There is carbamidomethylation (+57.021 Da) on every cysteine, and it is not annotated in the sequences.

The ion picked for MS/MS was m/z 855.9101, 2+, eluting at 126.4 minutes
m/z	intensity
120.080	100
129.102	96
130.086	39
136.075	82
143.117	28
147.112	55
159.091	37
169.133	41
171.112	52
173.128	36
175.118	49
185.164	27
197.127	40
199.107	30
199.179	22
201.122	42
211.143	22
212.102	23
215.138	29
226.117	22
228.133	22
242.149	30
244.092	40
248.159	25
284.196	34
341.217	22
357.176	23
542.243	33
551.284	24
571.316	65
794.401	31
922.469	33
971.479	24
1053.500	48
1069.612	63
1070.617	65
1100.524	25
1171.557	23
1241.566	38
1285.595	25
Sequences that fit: {"LGIADGMMQTAATMATK": "90%"}
Modifications: none; Theoretical neutral mass: 1709.8150 Da; Precursor mass error: -5.5 ppm; Intensity explained: 38%; Bonds covered: 9 of 16; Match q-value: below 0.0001; Precursor neutral mass: 1709.806 Da
Peak identities: 129.102 = y1-H2O, 147.112 = y1, 171.112 = b2, 1053.500 = y10, 244.092 = internal ADG, 130.086 = y1-NH3, 1241.566 = y12, 284.196 = b3, 922.469 = y9, 794.401 = y8, 242.149 = internal GIA, 143.117 = a2, 248.159 = y2, 551.284 = y5, 357.176 = internal GIAD

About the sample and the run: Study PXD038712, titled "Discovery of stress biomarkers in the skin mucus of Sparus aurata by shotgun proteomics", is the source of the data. This one is from Sparus aurata. Recorded for this sample: material: skin mucus; treatment: hypoxia. Proteolysis was carried out with trypsin. MS/MS acquired on Q Exactive.